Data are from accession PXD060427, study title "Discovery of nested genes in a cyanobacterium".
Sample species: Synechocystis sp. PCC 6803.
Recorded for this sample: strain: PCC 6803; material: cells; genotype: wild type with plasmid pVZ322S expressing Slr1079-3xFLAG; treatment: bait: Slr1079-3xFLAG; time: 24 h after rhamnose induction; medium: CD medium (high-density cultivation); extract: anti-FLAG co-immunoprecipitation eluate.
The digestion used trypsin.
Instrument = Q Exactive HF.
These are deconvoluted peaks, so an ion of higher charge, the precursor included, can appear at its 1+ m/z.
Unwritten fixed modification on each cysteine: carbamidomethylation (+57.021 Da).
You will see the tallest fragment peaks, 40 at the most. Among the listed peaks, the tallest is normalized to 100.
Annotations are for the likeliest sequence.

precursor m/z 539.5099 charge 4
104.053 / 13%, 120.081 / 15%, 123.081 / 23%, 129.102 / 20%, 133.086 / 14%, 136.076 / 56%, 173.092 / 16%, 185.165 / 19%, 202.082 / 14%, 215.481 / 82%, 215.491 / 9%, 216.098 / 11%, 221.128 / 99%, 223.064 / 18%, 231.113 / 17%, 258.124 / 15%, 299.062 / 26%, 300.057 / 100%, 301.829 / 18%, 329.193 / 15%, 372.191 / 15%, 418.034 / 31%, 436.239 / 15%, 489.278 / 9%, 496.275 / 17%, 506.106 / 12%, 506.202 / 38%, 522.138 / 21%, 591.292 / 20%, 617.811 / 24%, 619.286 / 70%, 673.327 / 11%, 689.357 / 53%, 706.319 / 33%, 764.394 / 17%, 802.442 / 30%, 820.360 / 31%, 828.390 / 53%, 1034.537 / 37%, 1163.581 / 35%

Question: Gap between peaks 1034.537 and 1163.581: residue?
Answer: Spacing 129.044 -> glutamate (E), residue mass 129.043.

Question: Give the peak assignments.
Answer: 329.193 y3 | 436.239 y8^2+ | 1034.537 y9 | 1163.581 y10 | 617.811 y11^2+ | 506.202 b4 | 619.286 b5 | 706.319 b6 | 820.360 b7 | 591.292 a5 | 104.053 imm(M) | 136.076 imm(Y)

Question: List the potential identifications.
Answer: M(+15.99)RDSISNTAEYGDLTRGPR (99%)

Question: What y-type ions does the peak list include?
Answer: y3, y8, y9, y10 and y11.